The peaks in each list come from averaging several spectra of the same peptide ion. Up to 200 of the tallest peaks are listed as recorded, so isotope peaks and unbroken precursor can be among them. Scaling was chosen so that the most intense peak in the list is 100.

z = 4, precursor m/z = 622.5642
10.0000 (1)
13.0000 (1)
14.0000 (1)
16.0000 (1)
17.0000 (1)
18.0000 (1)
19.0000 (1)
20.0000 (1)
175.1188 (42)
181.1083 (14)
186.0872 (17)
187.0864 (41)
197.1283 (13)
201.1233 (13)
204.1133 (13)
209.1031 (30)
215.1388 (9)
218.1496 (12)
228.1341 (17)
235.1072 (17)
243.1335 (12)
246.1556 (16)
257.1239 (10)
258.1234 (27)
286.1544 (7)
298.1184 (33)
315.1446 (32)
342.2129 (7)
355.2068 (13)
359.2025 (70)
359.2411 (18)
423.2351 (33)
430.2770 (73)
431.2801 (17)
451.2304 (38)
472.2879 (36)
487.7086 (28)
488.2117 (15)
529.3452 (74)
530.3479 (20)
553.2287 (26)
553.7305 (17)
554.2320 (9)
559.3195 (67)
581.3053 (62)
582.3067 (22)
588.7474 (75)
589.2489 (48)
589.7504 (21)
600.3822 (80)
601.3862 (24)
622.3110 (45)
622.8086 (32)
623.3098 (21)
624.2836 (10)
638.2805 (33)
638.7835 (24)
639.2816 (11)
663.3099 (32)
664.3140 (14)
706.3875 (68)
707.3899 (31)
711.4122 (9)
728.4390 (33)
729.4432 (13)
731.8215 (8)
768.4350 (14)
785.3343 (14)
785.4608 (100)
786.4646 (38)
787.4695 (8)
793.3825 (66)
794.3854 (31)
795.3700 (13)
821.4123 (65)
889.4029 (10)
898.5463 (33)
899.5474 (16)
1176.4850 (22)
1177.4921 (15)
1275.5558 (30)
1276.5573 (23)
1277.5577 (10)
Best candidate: YNHSTHYAMAVWQLGQAVALAR, 0.99
Chemical formula: C112H167N33O30S
Monoisotopic mass: 2486.2277 Da
Bond coverage: 13 of 21
Protein match: Membrane-bound lytic murein transglycosylase B (mltB, P41052)
Position in protein: 338-359
Organism: Escherichia coli
Interpreted peaks: 175.1188 -> y(1), 246.1556 -> y(2), 359.2411 -> y(3), 430.2770 -> y(4), 529.3452 -> y(5), 600.3822 -> y(6), 728.4390 -> y(7), 785.4608 -> y(8), 898.5463 -> y(9), 487.7086 -> b(8)^2+, 553.2287 -> b(9)^2+, 1176.4850 -> b(10), 588.7474 -> b(10)^2+, 1275.5558 -> b(11), 638.2805 -> b(11)^2+, 342.2129 -> y(3)-17, 711.4122 -> y(7)-17, 768.4350 -> y(8)-17, 186.0872 -> int. GQ, 235.1072 -> int. YA, 257.1239 -> int. GQA, 286.1544 -> int. VW, 315.1446 -> int. WQ, 431.2801 -> y(4) M+1, 488.2117 -> b(8)^2+ M+1, 530.3479 -> y(5) M+1, 553.7305 -> b(9)^2+ M+1, 554.2320 -> b(9)^2+ M+2, 589.2489 -> b(10)^2+ M+1, 589.7504 -> b(10)^2+ M+2, 601.3862 -> y(6) M+1, 638.7835 -> b(11)^2+ M+1, 639.2816 -> b(11)^2+ M+2, 729.4432 -> y(7) M+1, 786.4646 -> y(8) M+1, 787.4695 -> y(8) M+2, 899.5474 -> y(9) M+1, 1177.4921 -> b(10) M+1, 1276.5573 -> b(11) M+1, 1277.5577 -> b(11) M+2

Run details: Biological source: Escherichia coli. Acquired with HCD fragmentation.